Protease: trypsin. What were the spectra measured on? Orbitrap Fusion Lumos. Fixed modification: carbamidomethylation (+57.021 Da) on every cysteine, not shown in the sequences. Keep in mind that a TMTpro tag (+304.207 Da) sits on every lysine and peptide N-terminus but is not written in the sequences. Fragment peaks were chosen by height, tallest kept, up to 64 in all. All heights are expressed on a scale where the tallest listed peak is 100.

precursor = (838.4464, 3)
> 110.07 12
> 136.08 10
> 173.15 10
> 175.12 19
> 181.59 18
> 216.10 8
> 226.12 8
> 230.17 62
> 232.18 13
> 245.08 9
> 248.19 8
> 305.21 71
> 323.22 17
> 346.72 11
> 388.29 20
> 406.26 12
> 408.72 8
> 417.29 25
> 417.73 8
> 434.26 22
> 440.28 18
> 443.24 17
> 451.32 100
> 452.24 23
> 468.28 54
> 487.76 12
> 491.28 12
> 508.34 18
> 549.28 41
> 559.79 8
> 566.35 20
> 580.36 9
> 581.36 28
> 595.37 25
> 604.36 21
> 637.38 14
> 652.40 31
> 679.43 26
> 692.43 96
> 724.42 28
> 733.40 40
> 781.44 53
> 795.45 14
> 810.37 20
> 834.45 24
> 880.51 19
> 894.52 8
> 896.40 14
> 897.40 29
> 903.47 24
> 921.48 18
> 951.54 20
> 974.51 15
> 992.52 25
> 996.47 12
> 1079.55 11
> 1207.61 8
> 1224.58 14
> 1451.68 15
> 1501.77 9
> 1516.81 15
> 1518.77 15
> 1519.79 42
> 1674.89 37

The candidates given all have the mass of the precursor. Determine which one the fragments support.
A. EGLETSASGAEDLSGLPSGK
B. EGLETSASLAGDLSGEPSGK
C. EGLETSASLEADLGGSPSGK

Choice A (EGLETSASGAEDLSGLPSGK). Matching the b and y ions to the spectrum gives 15 for A, 13 for B and 13 for C.

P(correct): 99%
Ion assignments:
- y1, 451.32
- y4, 692.43
- cleaved tag, 305.21
- b4, 733.40
- b7, 992.52
- y3, 595.37
- b6-H2O, 903.47
- b5, 834.45
- b1, 434.26
- b3, 604.36
- b6, 921.48
- y2, 508.34
- b7-H2O, 974.51
- b12, 1451.68
- a1, 406.26
- b2, 491.28
- b8, 1079.55
- y4^2, 346.72
- b10, 1207.61
- internal ASG, 216.10
Further peaks fit a co-eluting peptide: YLAEVASGEK (2+), giving y2 580.36, b2 581.36, y3 637.38, b3 652.40, y4 724.42, b4 781.44, y5 795.45, b5 880.51, y6 894.52, b6 951.54